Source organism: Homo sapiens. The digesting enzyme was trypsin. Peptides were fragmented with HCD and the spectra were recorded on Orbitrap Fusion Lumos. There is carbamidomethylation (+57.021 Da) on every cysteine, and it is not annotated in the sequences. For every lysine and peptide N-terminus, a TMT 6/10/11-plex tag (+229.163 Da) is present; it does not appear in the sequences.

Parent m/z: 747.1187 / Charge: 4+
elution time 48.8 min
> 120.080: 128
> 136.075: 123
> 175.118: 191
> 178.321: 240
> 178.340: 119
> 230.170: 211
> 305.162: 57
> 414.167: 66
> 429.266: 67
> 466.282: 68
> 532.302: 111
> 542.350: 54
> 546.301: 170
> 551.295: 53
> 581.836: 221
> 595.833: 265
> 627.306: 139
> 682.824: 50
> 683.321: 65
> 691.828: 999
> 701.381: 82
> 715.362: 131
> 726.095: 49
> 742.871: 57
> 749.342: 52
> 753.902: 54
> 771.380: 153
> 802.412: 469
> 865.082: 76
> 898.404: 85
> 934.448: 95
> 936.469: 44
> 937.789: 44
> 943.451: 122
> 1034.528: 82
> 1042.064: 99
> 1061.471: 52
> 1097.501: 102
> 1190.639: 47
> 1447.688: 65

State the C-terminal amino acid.
R = arginine.

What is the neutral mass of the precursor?
From (m/z − 1.00728) × 4 we get 2984.446 Da.

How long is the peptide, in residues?
22 residues long.

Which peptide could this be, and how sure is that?
1. GTGKECVPNSN(+0.98)ERYYGYTGAFR (99%)

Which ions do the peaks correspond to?
175.118,y1
551.295,y5
771.380,y7
934.448,y8
1097.501,y9
627.306,y10²⁺
691.828,y11²⁺
749.342,y12²⁺
898.404,y15²⁺
466.282,b5²⁺
546.301,b6²⁺
595.833,b7²⁺
701.381,b9²⁺
802.412,b11²⁺
865.082,b19³⁺
937.789,b21³⁺
305.162,y2-NH3
682.824,y11-H2O²⁺
683.321,y11-NH3²⁺
936.469,b13-NH3²⁺
742.871,p-NH3⁴⁺
120.080,imm F
136.075,imm Y
230.170,intact tag

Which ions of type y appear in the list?
y1, y5, y7, y8, y9, y10, y11, y12 and y15.

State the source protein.
Serotransferrin (TF, Q29443, Bos taurus), residues 527 to 548.